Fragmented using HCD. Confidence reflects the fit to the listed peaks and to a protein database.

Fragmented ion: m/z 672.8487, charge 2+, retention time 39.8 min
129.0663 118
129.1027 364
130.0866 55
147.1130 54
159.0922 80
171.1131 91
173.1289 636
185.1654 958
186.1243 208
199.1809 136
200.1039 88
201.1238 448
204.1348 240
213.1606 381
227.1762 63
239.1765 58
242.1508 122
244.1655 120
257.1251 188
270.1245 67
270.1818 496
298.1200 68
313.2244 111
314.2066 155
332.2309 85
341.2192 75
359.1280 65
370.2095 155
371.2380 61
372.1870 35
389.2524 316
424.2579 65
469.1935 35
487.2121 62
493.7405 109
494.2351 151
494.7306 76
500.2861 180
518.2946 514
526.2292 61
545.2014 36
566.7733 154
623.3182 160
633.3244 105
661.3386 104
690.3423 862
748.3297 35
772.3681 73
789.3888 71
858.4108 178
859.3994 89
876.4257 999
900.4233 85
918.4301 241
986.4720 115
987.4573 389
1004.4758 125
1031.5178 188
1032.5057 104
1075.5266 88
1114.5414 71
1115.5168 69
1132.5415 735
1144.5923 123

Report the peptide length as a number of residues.
A total of 13 residues.

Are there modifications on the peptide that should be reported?
Nope.

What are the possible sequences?
1) VLGAQWGDEGKGK | very strong, 99%

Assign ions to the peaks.
y8 876.4257
a2 185.1654
y7 690.3423
y11 1132.5415
y5 518.2946
b3 270.1818
y9-NH3 987.4573
b2 213.1606
y1-H2O 129.1027
y4 389.2524
y2 204.1348
y2-H2O 186.1243
int. GAQ 257.1251
y5-H2O 500.2861
y8-H2O 858.4108
y12^2 623.3182
int. LGAQ 370.2095
y11^2 566.7733
y9-NH3^2 494.2351
y9 1004.4758
int. LGA 242.1508
int. GA 129.0663
y9-H2O 986.4720
a4 313.2244
y9-H2O^2 493.7405
y6 633.3244
int. LG 171.1131
y8-NH3 859.3994
int. AQ 200.1039
y10 1075.5266
y3 332.2309
imm(W) 159.0922
b4 341.2192
y11-H2O 1114.5414
y11-NH3 1115.5168
y4-H2O 371.2380
y1-NH3 130.0866
y1 147.1130
int. EGKG 372.1870

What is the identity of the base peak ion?
m/z 876.4257 is y8: the last 8 residues (WGDEGKGK), charge 1+.

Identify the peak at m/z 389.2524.
At m/z 389.2524 the ion is y4, which denotes the last 4 residues (GKGK), charge 1+.